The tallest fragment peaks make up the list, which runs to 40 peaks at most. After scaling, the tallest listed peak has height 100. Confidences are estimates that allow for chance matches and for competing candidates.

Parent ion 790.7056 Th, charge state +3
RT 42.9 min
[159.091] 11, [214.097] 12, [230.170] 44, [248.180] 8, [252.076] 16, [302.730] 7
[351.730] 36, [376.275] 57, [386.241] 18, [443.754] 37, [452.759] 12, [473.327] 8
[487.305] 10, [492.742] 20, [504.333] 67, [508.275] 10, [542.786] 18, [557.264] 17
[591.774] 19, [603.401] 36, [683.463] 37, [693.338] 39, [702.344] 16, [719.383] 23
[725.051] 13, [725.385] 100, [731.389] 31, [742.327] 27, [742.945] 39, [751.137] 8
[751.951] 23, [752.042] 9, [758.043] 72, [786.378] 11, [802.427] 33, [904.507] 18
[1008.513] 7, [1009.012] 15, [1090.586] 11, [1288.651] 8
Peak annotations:
376.28 → y1
504.33 → y2
603.40 → y3
904.51 → y5
452.76 → y5^2+
1090.59 → y6
351.73 → b2^2+
492.74 → b4^2+
557.26 → b5^2+
487.31 → y2-NH3
1288.65 → y8-H3PO4
702.34 → y9-H3PO4^2+
386.24 → b3-H3PO4^2+
443.75 → b4-H3PO4^2+
508.28 → b5-H3PO4^2+
591.77 → b6-H3PO4^2+
742.33 → b8-H3PO4^2+
758.04 → precursor-H3PO4^3+
159.09 → immonium W
230.17 → intact tag
First choice: (+229.16)-K(+229.16)DS(+79.97)DES(+79.97)WDWVQK(+229.16) [almost certain]
Modifications: a TMT 6/10/11-plex tag on the N-terminus, a TMT 6/10/11-plex tag on K1, phosphorylation on S3, phosphorylation on S6 and a TMT 6/10/11-plex tag on K12
Mass error: -0.0 ppm
Intensity explained: 54%
Backbone bonds with an ion: 8 of 11
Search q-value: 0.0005
Protein: Integrin alpha-9 (itga9, F1Q8T4)
Protein positions: 1019-1030
Organism: Danio rerio

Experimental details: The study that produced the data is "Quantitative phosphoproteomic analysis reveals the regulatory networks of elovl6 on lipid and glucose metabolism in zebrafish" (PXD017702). Organism: Danio rerio. Sample conditions: material: liver; extract: IMAC phosphopeptide enrichment; tmt mix: wild type and elovl6 knockout livers. Digestion: trypsin. The instrument was Q Exactive Plus, and the fragmentation method was HCD.